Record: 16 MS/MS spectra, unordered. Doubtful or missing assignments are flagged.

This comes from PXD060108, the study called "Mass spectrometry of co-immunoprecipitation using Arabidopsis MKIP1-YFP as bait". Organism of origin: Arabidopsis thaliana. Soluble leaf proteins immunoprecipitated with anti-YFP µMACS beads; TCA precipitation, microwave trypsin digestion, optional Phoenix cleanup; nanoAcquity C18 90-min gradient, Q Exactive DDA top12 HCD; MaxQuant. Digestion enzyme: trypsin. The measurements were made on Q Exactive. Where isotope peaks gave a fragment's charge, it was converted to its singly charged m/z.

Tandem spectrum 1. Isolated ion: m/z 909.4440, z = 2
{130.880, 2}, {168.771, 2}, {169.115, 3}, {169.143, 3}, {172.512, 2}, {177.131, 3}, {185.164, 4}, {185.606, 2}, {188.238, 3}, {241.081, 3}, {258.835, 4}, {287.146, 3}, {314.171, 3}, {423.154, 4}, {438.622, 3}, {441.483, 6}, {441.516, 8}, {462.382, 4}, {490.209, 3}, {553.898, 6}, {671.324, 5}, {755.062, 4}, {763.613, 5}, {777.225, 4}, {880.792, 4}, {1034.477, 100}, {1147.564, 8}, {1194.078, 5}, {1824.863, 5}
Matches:
1. LVEEEALPAEQADEFK: low, 60%
Measured neutral mass: 1816.873 Da
Interpreted peaks: 185.164 a2, 314.171 internal EAL, 671.324 b6, 1034.477 y9, 1147.564 y10

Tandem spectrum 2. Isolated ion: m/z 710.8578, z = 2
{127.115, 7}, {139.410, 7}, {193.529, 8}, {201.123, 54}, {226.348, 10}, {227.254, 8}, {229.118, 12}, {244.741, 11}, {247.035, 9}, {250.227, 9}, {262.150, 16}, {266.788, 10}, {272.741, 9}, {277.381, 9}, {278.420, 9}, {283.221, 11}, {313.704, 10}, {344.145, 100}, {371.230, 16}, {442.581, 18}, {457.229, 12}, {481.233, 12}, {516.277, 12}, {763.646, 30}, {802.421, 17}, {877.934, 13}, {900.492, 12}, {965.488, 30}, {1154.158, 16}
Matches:
1. DIDLVM[+15.9949]TQAGVSR: fairly high, 90%
Elemental formula: C58H101N17O22S | Precursor error: -1.2 ppm | Measured neutral mass: 1419.701 Da
Interpreted peaks: 201.123 a2, 229.118 b2, 262.150 y2, 344.145 b3, 457.229 b4, 900.492 y9-CH4SO

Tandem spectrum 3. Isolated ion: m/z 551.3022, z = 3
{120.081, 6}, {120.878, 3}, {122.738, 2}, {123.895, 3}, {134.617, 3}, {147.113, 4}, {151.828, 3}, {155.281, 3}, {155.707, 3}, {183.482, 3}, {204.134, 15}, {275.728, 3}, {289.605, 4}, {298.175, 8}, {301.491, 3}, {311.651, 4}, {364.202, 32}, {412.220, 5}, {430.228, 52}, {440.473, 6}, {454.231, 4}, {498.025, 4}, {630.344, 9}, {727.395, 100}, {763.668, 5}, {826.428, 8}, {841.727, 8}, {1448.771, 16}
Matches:
1. LAIELGDNVPSLPEGK: fairly high, 90%
Elemental formula: C73H122N18O25 | Precursor error: +1.2 ppm | Measured neutral mass: 1650.885 Da
Interpreted peaks: 147.113 y1, 204.134 y2, 298.175 internal PSL, 364.202 y7(2+), 412.220 y4-H2O, 430.228 y4, 630.344 y6, 727.395 y7, 826.428 b8, 1448.771 b14

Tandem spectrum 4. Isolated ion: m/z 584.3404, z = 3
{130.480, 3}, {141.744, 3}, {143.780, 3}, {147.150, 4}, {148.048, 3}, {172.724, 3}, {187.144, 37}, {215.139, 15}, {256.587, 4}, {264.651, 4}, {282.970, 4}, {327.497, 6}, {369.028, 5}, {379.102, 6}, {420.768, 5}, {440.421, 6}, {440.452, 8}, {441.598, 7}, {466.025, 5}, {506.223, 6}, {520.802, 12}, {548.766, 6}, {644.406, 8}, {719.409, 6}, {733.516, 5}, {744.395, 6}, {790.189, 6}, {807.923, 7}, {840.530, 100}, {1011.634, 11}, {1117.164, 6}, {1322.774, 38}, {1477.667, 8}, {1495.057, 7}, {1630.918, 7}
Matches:
1. TLVDPNTGLPVVEIKR: fairly high, 90%
Elemental formula: C78H135N21O24 | Precursor error: +0.3 ppm | Measured neutral mass: 1749.999 Da
Interpreted peaks: 187.144 a2, 215.139 b2, 420.768 y7(2+), 644.406 y5, 719.409 y13(2+), 840.530 y7, 1322.774 y12

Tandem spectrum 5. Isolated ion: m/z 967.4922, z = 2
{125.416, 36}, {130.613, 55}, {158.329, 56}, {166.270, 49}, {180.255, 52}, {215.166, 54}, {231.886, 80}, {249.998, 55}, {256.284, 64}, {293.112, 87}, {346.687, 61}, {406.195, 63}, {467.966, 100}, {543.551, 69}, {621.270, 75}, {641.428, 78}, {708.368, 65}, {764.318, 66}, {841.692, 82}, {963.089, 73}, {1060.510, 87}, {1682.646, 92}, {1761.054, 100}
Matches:
1. YEIVNGVVEVEGAAEEVK: low, 60%
Measured neutral mass: 1932.970 Da
Interpreted peaks: 293.112 b2, 406.195 b3, 1060.510 y10

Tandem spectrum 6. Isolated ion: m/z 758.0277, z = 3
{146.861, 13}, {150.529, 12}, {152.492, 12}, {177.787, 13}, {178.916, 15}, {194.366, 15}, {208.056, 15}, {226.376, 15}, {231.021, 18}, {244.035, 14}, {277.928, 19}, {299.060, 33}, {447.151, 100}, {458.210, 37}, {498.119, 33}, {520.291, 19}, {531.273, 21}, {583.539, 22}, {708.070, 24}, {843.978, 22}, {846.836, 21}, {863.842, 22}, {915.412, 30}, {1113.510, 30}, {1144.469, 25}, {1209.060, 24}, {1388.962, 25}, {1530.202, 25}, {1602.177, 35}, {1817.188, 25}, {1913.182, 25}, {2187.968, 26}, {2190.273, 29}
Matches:
1. EIKNENATASTPTPGASPDSER: low, 60%
Measured neutral mass: 2271.061 Da
Interpreted peaks: 458.210 y9(2+), 915.412 y9, 1113.510 y11

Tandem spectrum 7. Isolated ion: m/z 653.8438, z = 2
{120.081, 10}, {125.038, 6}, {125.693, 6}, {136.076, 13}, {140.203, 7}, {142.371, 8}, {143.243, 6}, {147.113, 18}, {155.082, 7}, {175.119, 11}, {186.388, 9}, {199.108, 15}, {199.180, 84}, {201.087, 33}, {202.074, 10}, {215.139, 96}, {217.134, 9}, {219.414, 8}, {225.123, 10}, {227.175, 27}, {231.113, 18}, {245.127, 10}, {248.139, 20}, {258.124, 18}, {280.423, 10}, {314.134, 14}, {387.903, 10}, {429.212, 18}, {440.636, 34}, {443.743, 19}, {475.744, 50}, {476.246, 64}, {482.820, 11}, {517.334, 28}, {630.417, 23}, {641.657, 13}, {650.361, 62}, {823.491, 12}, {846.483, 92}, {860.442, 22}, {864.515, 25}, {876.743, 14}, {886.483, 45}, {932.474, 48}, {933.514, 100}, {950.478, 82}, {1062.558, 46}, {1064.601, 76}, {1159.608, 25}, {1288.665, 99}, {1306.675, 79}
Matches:
1. FPESPVVSFAAR: high, 99%
Elemental formula: C61H91N15O17 | Precursor error: +1.0 ppm | Measured neutral mass: 1305.673 Da
Interpreted peaks: 120.081 Imm-F, 175.119 y1, 217.134 a2, 245.127 b2, 314.134 internal PES, 650.361 y6, 846.483 y8, 933.514 y9, 1062.558 y10, 1159.608 y11, 1306.675 p

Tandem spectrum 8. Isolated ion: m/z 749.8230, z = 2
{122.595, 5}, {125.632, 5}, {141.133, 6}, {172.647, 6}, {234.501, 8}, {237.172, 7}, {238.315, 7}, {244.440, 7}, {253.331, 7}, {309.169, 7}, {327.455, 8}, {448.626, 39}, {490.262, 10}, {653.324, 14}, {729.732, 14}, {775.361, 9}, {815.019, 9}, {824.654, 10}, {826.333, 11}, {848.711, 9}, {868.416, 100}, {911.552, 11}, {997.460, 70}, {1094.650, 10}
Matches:
1. DGSNQEGSAYEVSR: fairly high, 90%
Elemental formula: C59H91N19O27 | Precursor error: -1.2 ppm | Measured neutral mass: 1497.631 Da
Interpreted peaks: 490.262 y4, 653.324 y5, 868.416 y8, 997.460 y9

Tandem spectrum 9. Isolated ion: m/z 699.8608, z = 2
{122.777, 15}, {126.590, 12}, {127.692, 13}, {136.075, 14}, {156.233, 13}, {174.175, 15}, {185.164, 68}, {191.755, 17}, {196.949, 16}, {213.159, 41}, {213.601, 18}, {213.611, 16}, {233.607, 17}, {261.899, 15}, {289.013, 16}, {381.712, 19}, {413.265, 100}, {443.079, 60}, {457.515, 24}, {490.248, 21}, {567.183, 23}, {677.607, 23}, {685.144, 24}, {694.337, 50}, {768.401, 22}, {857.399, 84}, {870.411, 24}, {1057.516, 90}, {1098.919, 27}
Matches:
1. VLESLYGFDVEK: fairly high, 90%
Elemental formula: C65H99N13O21 | Precursor error: -0.6 ppm | Measured neutral mass: 1397.707 Da
Interpreted peaks: 136.075 Imm-Y, 185.164 a2, 213.159 b2, 490.248 y4, 694.337 y6, 857.399 y7, 1057.516 y9

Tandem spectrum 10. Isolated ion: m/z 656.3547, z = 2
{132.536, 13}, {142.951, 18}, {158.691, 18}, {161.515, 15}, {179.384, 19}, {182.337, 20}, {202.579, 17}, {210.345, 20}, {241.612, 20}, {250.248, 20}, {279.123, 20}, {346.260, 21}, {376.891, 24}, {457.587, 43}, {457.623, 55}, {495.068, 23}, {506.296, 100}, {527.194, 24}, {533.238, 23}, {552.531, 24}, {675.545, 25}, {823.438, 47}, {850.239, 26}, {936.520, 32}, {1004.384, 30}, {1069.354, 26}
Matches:
1. FDIISMVPVYK: fairly high, 90%
Elemental formula: C63H98N12O16S | Precursor error: +0.3 ppm | Measured neutral mass: 1310.695 Da
Interpreted peaks: 506.296 y4, 823.438 y7, 936.520 y8

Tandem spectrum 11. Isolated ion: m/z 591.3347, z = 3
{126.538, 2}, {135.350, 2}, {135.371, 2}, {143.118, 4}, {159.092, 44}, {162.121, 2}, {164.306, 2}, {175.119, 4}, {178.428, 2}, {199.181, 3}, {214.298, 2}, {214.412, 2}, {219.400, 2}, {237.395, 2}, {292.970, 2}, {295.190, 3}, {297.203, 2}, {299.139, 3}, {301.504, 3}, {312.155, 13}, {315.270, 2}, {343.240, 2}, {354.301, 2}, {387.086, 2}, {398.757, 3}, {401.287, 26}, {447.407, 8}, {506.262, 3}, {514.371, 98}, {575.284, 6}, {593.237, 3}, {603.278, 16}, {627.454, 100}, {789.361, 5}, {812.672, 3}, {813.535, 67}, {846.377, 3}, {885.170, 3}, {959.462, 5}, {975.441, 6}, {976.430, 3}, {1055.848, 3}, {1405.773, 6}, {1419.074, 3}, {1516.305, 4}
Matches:
1. VAPVDSGFWWIILLR: fairly high, 90%
Elemental formula: C88H130N20O19 | Precursor error: +0.1 ppm | Measured neutral mass: 1770.982 Da
Interpreted peaks: 143.118 a2, 159.092 Imm-W, 175.119 y1, 312.155 internal PVD, 398.757 y6-NH3(2+), 401.287 y3, 514.371 y4, 603.278 internal PVDSGF, 627.454 y5, 813.535 y6, 959.462 b9, 1405.773 y11

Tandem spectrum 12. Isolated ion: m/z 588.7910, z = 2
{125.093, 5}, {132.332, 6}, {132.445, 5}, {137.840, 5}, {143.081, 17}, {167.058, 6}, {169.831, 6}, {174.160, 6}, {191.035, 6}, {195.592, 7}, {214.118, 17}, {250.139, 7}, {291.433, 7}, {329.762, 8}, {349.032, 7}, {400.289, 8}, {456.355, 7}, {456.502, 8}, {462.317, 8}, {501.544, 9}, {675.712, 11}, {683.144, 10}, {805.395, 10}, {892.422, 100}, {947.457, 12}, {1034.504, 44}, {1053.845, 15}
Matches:
1. AAAASSDVEEVK: fairly high, 90%
Elemental formula: C48H81N13O21 | Precursor error: +0.4 ppm | Measured neutral mass: 1175.567 Da
Interpreted peaks: 143.081 b2, 214.118 b3, 805.395 y7, 892.422 y8, 1034.504 y10

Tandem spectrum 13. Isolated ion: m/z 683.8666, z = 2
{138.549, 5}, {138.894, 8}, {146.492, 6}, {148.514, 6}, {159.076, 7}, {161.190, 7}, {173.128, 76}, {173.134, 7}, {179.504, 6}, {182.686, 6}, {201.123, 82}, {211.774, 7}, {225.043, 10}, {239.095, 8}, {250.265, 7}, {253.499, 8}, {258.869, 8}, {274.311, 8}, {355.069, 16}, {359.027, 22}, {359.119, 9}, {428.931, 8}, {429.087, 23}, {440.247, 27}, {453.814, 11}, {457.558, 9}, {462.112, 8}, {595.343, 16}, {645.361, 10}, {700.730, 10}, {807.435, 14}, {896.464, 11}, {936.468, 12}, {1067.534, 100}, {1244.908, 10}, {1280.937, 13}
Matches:
1. SLVGNSDVYATLK: fairly high, 90%
Elemental formula: C60H99N15O21 | Precursor error: +3.4 ppm | Measured neutral mass: 1365.719 Da
Interpreted peaks: 173.128 a2, 201.123 b2, 595.343 y5, 896.464 y8, 1067.534 y10

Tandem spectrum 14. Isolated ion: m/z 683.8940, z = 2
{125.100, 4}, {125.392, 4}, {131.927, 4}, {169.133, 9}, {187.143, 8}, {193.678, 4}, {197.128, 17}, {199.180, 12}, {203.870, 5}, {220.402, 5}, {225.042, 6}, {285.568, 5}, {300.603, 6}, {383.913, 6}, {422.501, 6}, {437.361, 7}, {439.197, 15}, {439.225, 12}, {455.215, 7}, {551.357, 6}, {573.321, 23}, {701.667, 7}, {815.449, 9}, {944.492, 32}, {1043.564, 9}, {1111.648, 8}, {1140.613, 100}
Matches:
1. LLPVEELPEISK: fairly high, 90%
Elemental formula: C63H107N13O20 | Precursor error: -1.5 ppm | Measured neutral mass: 1365.773 Da
Interpreted peaks: 169.133 internal PV-CO, 197.128 internal PV, 199.180 a2, 455.215 internal PVEE, 573.321 y5, 815.449 y7, 944.492 y8, 1043.564 y9, 1140.613 y10

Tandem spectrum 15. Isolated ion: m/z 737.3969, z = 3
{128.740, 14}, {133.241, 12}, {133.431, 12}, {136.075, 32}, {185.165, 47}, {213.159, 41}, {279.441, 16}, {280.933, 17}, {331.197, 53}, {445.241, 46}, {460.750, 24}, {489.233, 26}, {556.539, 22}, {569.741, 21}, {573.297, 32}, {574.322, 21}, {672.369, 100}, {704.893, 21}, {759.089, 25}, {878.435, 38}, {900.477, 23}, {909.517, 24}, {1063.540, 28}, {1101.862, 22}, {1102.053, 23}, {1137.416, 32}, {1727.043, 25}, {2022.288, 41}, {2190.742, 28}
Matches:
1. IVVFDIYSPLYDLVQNPSK: fairly high, 90%
Elemental formula: C105H160N22O30 | Precursor error: +0.8 ppm | Measured neutral mass: 2209.169 Da
Interpreted peaks: 136.075 Imm-Y, 185.165 a2, 213.159 b2, 331.197 y3, 445.241 y4, 489.233 internal PLYD, 573.297 y5, 574.322 b5, 672.369 y6, 900.477 y8, 1063.540 y9

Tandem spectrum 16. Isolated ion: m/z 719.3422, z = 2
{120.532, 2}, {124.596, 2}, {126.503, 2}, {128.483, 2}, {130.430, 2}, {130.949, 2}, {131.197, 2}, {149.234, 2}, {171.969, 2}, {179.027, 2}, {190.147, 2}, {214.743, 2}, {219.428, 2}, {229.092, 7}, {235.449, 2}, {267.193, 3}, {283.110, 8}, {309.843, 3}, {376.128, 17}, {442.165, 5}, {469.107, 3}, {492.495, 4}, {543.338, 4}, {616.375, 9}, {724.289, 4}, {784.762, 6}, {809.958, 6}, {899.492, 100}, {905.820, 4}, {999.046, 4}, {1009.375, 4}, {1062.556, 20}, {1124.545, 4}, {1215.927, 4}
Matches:
1. NNM[+15.9949]YPGEGTGLLR: fairly high, 90%
Elemental formula: C60H96N18O21S | Precursor error: -1.4 ppm | Measured neutral mass: 1436.670 Da
Interpreted peaks: 229.092 b2, 376.128 b3, 616.375 y6, 899.492 y9, 1062.556 y10